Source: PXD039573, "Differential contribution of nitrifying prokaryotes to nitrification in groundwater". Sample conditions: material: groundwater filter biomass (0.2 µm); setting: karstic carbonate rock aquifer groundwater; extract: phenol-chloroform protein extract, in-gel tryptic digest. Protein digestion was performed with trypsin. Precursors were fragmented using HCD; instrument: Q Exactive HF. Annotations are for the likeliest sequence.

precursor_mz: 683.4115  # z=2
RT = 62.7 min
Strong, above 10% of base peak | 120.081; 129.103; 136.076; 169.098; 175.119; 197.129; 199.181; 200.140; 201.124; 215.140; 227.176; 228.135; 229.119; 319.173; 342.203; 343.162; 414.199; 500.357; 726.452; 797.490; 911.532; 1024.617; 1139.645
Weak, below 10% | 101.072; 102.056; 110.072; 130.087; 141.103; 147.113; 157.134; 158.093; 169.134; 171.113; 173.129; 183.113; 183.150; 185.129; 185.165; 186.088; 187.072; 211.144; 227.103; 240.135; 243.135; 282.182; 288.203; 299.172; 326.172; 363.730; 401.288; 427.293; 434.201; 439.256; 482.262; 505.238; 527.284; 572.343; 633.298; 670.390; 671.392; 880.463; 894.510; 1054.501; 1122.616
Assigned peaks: 175.119 y1 +R, 288.203 y2 +I, 401.288 y3 +I, 500.357 y4 +V, 726.452 y6 +PE, 363.730 y6++, 797.490 y7 +A, 911.532 y8 +N, 1024.617 y9 +L, 1139.645 y10 +D, 227.176 b2 +LI, 342.203 b3 +D, 158.093 y1-NH3, 894.510 y8-NH3, 1122.616 y10-NH3, 199.181 a2, 141.103 internal-AP-CO, 169.098 internal-AP, 186.088 internal-NA, 200.140 internal-LN-CO, 201.124 internal-ID-CO, 227.103 internal-PE, 228.135 internal-LN, 229.119 internal-ID, 299.172 internal-LNA, 326.172 internal-PEV, 343.162 internal-DLN, 414.199 internal-DLNA, 439.256 internal-PEVI, 102.056 immonium E
Proposed peptide: LIDLNAPEVIIR
P(correct): 99%
PTMs: none; Precursor mass error: +4.2 ppm; Cleavages seen: 9 of 11; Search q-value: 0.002; Measured neutral mass: 1364.808 Da; Stretches of unproven order: P7-E8